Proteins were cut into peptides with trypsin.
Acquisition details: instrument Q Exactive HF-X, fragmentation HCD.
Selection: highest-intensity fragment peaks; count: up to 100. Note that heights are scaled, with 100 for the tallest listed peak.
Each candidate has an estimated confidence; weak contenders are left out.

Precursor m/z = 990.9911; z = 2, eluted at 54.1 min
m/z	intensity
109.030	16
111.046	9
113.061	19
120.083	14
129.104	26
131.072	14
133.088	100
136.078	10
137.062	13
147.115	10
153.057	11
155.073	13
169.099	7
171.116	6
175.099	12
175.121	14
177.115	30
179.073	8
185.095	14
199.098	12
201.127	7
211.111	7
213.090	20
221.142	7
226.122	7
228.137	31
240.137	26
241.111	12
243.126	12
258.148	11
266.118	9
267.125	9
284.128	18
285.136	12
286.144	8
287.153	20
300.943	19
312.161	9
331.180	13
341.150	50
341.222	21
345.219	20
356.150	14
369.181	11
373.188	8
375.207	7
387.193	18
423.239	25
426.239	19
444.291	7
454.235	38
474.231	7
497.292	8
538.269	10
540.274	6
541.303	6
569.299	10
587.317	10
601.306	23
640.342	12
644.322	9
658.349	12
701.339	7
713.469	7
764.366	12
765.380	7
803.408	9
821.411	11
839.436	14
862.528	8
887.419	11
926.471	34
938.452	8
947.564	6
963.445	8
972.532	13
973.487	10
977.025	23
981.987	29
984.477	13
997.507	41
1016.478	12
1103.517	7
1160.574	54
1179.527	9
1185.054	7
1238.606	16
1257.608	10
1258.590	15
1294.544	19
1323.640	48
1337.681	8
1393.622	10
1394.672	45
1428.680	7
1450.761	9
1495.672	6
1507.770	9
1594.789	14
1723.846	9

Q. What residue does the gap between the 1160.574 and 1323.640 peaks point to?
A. Delta = 163.066; match: tyrosine (Y) (residue mass 163.063).

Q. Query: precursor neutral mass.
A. The m/z less the proton mass (1.00728), all multiplied by 2, is 1979.968 Da.

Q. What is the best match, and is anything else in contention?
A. EKESLAYYASSTLDTFR
Conf.: near certain, 99%

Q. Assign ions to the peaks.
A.
y1 175.12
y3 423.24
y4 538.27
y7 839.44
y8 926.47
y9 997.51
y10 1160.57
y11 1323.64
y12 1394.67
y13 1507.77
y14 1594.79
y15 1723.85
b2 258.15
b3 387.19
b5 587.32
b6 658.35
b7 821.41
b8 984.48
b2-18 240.14
b3-18 369.18
b5-18 569.30
b6-18 640.34
b7-18 803.41
prec-18(2+) 981.99
imm. F 120.08
imm. Y 136.08

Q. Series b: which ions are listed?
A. b2, b3, b5, b6, b7 and b8.

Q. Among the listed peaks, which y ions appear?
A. y1, y3, y4, y7, y8, y9, y10, y11, y12, y13, y14 and y15.